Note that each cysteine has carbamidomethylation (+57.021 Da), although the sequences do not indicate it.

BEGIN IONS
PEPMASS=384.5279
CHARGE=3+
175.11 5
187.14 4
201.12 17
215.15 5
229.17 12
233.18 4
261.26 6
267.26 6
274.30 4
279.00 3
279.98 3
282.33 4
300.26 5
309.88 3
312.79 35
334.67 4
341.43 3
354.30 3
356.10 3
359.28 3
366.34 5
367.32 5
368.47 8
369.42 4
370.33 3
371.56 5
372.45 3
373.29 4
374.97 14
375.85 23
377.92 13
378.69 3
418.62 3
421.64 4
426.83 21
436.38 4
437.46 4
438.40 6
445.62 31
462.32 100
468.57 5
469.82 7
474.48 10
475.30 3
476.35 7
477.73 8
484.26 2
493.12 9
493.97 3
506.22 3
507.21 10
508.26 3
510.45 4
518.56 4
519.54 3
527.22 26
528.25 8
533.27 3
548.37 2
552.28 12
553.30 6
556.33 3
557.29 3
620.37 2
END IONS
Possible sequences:
  DLAIDPHNEK (99%)
PTMs: none; Chemical formula: C49H78N14O18; Precursor error: +0.0 ppm; Cleavages seen: 4 of 9; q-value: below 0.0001; Precursor neutral mass: 1150.562 Da; Residues the ladder does not order: D1-L2, I4-D5, H7-K10
Assignments: 201.12 is a2, 229.17 is b2, 300.26 is b3, 312.79 is y5^2, 426.83 is y7^2, 462.32 is y8^2, 527.22 is y4

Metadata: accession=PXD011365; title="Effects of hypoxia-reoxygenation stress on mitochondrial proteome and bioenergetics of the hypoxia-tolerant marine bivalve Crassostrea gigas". Taxonomy: Magallana gigas. Sample conditions: material: gill mitochondria; extract: phosphoprotein-enriched mitochondrial proteins. Protease: trypsin. Expect fragment mass errors of up to 0.5 m/z.